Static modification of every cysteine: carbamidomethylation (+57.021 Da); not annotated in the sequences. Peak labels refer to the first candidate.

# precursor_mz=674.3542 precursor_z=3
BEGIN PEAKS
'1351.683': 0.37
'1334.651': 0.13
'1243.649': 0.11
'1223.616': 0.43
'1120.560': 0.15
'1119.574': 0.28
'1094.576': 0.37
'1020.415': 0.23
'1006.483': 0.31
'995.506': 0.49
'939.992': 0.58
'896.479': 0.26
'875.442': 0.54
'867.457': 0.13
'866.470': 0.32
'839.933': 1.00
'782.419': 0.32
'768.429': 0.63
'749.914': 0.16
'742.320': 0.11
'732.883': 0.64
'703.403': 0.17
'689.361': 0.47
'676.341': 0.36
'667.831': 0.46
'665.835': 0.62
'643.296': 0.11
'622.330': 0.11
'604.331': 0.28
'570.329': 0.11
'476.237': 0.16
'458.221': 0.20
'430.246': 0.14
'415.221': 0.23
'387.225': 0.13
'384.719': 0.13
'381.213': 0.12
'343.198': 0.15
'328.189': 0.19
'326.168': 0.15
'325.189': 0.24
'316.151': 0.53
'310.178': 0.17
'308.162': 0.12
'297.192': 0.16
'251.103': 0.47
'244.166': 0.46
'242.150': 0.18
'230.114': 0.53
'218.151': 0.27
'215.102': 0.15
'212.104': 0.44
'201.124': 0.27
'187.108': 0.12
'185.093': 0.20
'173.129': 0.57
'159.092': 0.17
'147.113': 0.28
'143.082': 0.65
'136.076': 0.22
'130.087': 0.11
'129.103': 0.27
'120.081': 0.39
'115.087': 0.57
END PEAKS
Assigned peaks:
147.113  y1
218.151  y2
476.237  y4
604.331  y5
703.403  y6
866.470  y7
995.506  y8
1094.576  y9
1223.616  y10
1351.683  y11
676.341  y11 2+
732.883  y12 2+
782.419  y13 2+
839.933  y14 2+
896.479  y15 2+
939.992  y16 2+
143.082  b2
230.114  b3
343.198  b4
458.221  b5
129.103  y1-H2O
130.087  y1-NH3
201.124  y2-NH3
1334.651  y11-NH3
667.831  y11-NH3 2+
212.104  b3-H2O
325.189  b4-H2O
115.087  a2
187.108  int. DV-CO
215.102  int. DV
242.150  int. IQ
316.151  int. SLD
328.189  int. LDV
415.221  int. SLDV
136.076  immonium Y
Top candidate: AASLDVIQEVEYVKEEAK
Confidence: 0.99
Modifications: none; Calculated monoisotopic mass: 2020.0365 Da; Intensity explained: 62%; Bonds covered: 15 of 17; Protein match: Probable ATP-dependent RNA helicase DDX41 (DDX41, Q9UJV9); Neutral mass: 2020.041 Da; Stretches of unproven order: none

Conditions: The sample under study is from Homo sapiens. The experiment used HCD for fragmentation.